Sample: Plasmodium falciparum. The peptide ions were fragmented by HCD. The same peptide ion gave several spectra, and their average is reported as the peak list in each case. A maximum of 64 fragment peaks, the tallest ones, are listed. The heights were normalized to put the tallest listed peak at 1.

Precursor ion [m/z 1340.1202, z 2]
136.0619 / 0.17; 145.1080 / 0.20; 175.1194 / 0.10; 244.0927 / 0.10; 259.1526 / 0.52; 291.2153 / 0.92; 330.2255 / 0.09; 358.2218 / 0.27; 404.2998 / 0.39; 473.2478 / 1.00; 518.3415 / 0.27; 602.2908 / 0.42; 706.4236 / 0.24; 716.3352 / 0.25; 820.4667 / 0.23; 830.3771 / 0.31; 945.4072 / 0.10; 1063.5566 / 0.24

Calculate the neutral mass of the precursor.
First m/z − 1.00728, then × 2: 2678.226 Da.

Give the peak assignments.
y1 +K(+144.10) 291.22 | y2 +L 404.30 | y3 +N 518.34 | y5 +ST 706.42 | y6 +N 820.47 | y8 +NE 1063.56 | b1 +(+144.10)-N 259.15 | b2 +V 358.22 | b3 +D 473.25 | b4 +E 602.29 | b5 +N 716.34 | b6 +N 830.38 | a2 330.23 | int EN 244.09 | whole tag 145.11

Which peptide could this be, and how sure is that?
(+144.10)-NVDENNNENDSNLNENSTNLK(+144.10) (confidence 99%)

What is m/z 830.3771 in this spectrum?
The annotation at m/z 830.3771 is b6, which stands for the first 6 residues (NVDENN), charge 1+.

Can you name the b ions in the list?
b1, b2, b3, b4, b5 and b6.